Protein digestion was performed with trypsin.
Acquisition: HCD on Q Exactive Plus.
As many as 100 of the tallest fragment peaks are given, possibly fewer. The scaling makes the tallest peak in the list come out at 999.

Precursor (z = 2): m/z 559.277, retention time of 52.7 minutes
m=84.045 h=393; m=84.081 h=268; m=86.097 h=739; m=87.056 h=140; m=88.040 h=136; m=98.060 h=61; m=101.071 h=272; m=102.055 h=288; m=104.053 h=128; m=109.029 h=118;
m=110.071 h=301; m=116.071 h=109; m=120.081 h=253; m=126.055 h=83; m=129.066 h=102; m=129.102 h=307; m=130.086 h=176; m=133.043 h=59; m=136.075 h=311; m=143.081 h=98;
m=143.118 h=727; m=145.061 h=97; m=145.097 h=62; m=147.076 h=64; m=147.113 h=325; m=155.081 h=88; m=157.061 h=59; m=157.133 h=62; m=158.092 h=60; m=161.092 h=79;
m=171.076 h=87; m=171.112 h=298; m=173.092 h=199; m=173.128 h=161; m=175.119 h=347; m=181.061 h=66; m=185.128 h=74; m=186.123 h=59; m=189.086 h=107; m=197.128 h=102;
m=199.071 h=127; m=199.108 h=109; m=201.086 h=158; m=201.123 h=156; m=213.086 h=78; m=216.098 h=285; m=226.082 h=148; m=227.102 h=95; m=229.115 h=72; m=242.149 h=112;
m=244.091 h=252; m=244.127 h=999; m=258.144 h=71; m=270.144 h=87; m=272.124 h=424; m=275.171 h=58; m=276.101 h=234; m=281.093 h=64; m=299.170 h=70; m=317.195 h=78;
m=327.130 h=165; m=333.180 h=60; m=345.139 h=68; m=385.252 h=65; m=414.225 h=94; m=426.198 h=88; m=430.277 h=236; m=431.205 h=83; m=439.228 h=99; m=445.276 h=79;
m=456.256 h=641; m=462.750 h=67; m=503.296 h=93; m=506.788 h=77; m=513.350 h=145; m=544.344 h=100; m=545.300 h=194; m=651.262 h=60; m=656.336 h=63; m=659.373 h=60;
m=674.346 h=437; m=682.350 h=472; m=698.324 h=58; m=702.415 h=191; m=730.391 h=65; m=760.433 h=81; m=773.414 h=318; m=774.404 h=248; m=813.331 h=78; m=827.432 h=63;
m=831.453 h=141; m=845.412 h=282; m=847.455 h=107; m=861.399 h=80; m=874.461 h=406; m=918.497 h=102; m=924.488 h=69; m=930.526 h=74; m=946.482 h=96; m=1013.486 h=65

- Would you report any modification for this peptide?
  No.

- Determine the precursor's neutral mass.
  Neutral mass: 1116.539 Da; formula: (m/z − 1.00728) × 2.

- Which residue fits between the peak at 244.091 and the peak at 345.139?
  The spacing comes out at 101.048. That corresponds to threonine (T), residue mass 101.048.

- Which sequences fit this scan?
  {"NETVEDIAAR": "secure"}

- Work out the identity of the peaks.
  175.119 is y1 +R, 317.195 is y3 +AA, 430.277 is y4 +I, 545.300 is y5 +D, 674.346 is y6 +E, 773.414 is y7 +V, 874.461 is y8 +T, 244.091 is b2 +NE, 345.139 is b3 +T, 158.092 is y1-NH3, 656.336 is y6-H2O, 226.082 is b2-H2O, 327.130 is b3-H2O, 426.198 is b4-H2O, 87.056 is a1, 216.098 is a2, 84.045 is imm. E-H2O, 86.097 is imm. L/I, 88.040 is imm. D, 102.055 is imm. E

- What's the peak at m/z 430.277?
  The peak at m/z 430.277 belongs to y4, i.e. the last 4 residues (IAAR), charge 1+.

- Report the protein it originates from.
  Sodium/potassium-transporting ATPase subunit alpha-1 (Atp1a1, Q8VDN2), residues 638 to 647; it is shared, with other genes numbering 2.